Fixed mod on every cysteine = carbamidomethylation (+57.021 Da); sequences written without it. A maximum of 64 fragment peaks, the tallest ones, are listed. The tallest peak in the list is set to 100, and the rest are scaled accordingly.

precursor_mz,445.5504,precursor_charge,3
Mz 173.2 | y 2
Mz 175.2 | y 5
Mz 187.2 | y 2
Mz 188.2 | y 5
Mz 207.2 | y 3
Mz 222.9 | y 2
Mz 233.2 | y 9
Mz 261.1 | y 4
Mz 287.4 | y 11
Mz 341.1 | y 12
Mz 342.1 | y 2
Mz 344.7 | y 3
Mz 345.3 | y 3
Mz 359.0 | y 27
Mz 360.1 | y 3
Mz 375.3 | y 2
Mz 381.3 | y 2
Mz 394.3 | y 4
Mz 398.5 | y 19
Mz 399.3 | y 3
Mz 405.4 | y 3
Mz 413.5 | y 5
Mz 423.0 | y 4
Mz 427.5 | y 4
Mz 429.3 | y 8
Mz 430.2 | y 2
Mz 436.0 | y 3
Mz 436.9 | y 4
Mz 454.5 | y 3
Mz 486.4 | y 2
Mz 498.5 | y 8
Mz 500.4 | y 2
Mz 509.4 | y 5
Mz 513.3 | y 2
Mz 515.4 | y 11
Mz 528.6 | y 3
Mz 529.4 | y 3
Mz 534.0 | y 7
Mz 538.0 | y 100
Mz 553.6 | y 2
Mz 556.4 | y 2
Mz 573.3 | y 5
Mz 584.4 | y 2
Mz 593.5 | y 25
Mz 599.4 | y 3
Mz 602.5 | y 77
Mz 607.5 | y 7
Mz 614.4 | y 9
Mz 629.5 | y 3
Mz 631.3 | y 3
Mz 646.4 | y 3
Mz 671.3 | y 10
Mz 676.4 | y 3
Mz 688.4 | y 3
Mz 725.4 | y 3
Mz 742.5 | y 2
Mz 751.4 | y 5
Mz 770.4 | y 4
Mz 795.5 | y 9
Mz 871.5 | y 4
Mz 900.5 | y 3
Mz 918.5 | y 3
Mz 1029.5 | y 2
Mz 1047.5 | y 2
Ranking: {"MEGETVDELRR": 0.99}
Error: -0.2 ppm | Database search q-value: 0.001 | Measured neutral mass: 1333.629 Da | Order not shown by the fragments: E4-T5, E8-R10
Peak identities: {"175.2": "y1+", "573.3": "y4+", "287.4": "y4++", "688.4": "y5+", "344.7": "y5++", "394.3": "y6++", "509.4": "y8++", "538.0": "y9++", "359.0": "y9+++", "602.5": "y10++", "261.1": "b2+", "671.3": "y5-NH3+", "593.5": "y10-H2O++", "233.2": "a2+"}

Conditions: Sample conditions: run type: fraction series; organism: Candidatus Nanohaloarchaeum antarcticus with Halorubrum lacusprofundi (enrichment co-culture); material: cells (whole cell protein extract); extract: SDS-PAGE gel slice, in-gel trypsin digest; fraction: gel slice below 52 kDa. Protease used: trypsin. The instrument was Orbitrap Fusion Lumos. Fragment tolerance: 0.5 m/z.